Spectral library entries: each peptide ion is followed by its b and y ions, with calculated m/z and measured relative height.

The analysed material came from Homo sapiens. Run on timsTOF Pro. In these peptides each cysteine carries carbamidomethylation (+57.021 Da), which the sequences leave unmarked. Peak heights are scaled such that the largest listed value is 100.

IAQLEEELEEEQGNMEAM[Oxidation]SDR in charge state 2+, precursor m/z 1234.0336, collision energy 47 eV
524.2133 100 y4; 595.2504 40 y5
684.3563 47 b6; 724.2930 75 y6
813.3989 59 b7; 855.3335 64 y7
969.3765 50 y8; 1026.3979 69 y9
1154.4565 42 y10; 1283.4990 78 y11
1313.6107 48 b11; 1412.5416 96 y12
1441.6693 87 b12

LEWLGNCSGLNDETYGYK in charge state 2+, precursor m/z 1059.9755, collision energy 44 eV
429.2133 100 b3; 530.2609 37 y4
542.2973 32 b4; 599.3188 38 b5
631.3086 29 y5; 713.3617 54 b6
760.3512 23 y6; 873.3923 45 b7
875.3781 31 y7; 989.4211 58 y8
1017.4459 43 b9; 1159.5266 55 y10
1246.5586 40 y11; 1520.6322 23 y13
1577.6537 10 y14; 1589.6901 48 b14

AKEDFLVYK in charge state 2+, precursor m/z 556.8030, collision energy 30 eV
310.1761 95 y2; 409.2445 89 y3
669.3970 73 y5; 704.3614 51 b6
784.4240 9 y6; 803.4298 8 b7
913.4666 100 y7; 966.4931 70 b8
1041.5615 41 y8

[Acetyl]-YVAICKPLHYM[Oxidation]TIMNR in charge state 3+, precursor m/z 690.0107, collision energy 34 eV
420.2024 76 y3; 649.3014 100 b5
710.3654 43 y11^2; 768.3729 75 b12^2
781.3695 82 y6; 790.3807 93 y12^2
944.4329 69 y7

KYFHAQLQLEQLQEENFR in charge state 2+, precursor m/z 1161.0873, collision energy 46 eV
822.3741 100 y6; 1063.5167 65 y8
1129.6152 29 b9; 1192.5593 87 y9
1433.7019 38 y11

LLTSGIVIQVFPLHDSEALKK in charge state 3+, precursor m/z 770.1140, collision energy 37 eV
328.2231 45 b3; 415.2551 58 b4
459.3289 65 y4; 472.2766 33 b5
569.3168 30 y10^2; 585.3607 42 b6
642.8510 51 y11^2; 675.4036 48 y6
684.4291 58 b7; 756.4145 98 y13^2
790.4305 58 y7; 797.5131 51 b8
812.9565 74 y14^2; 862.4907 60 y15^2
919.0327 79 y16^2; 925.5717 38 b9
947.5435 53 y17^2; 991.0595 100 y18^2
1041.5834 60 y19^2; 1098.1254 73 y20^2
1137.6262 94 y10; 1284.6947 45 y11

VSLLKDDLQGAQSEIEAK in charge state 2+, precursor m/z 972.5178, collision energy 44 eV
347.1925 76 y3; 413.2758 84 b4
541.3708 36 b5; 656.3978 100 b6
676.3512 61 y6; 771.4247 8 b7
804.4098 80 y7; 884.5088 42 b8
932.4683 39 y9; 1012.5673 34 b9
1069.5887 44 b10; 1173.6110 42 y11
1403.6649 57 y13

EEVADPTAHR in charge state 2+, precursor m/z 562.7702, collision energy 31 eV
312.1779 27 y2; 484.2627 30 y4
581.3154 65 y5; 696.3423 68 y6
767.3795 100 y7; 866.4479 20 y8
950.4214 48 b9

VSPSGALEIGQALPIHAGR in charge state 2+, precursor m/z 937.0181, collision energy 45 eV
303.1775 100 y3; 440.2365 98 y4
499.2511 74 b6; 612.3351 58 b7
650.3733 86 y6; 741.3777 95 b8
763.4573 99 y7; 834.4944 31 y8
854.4618 34 b9; 962.5530 58 y9
1019.5745 68 y10; 1039.5419 32 b11
1132.6586 74 y11; 1261.7012 32 y12
1374.7852 63 y13; 1445.8223 33 y14
1502.8438 41 y15

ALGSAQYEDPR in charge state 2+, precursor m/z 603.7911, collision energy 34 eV
272.1717 100 y2; 516.2413 41 y4
679.3046 52 y5; 807.3632 15 y6
878.4003 25 y7; 935.4105 24 b9
965.4323 54 y8; 1022.4537 37 y9

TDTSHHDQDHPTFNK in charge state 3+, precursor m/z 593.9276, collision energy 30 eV
217.0819 6 b2; 261.1557 7 y2
303.6659 10 y5^2; 318.1296 5 b3
372.1954 13 y6^2; 397.6568 13 b7^2
405.1616 2 b4; 408.2242 19 y3
429.7089 13 y7^2; 461.6861 7 b8^2
493.7382 13 y8^2; 509.2718 18 y4
519.1996 19 b9^2; 542.2205 19 b5
551.2516 5 y9^2; 587.7291 23 b10^2
606.3246 100 y5; 619.7811 22 y10^2
636.2554 4 b11^2; 679.2794 10 b6
686.7792 21 b12^2; 688.3105 10 y11^2
731.8265 28 y12^2; 743.3835 12 y6
760.3135 18 b13^2; 782.3504 29 y13^2
794.3064 14 b7; 817.3350 21 b14^2
839.8638 13 y14^2; 858.4105 12 y7
922.3649 6 b8; 986.4690 9 y8
1037.3918 31 b9; 1101.4960 12 y9
1174.4508 16 b10; 1238.5549 3 y10
1271.5035 1 b11

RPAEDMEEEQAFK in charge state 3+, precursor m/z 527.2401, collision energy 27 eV
294.1812 38 y2; 325.1983 17 b3
350.6578 40 b6^2; 365.2183 11 y3
454.2408 23 b4; 479.7004 34 b8^2
493.2769 24 y4; 569.2678 100 b5
622.3195 21 y5; 643.7695 23 b11^2
700.3083 68 b6; 712.3059 15 y12^2
751.3621 80 y6; 829.3509 67 b7
880.4047 53 y7; 958.3935 13 b8
1011.4452 3 y8; 1087.4360 17 b9
1126.4722 27 y9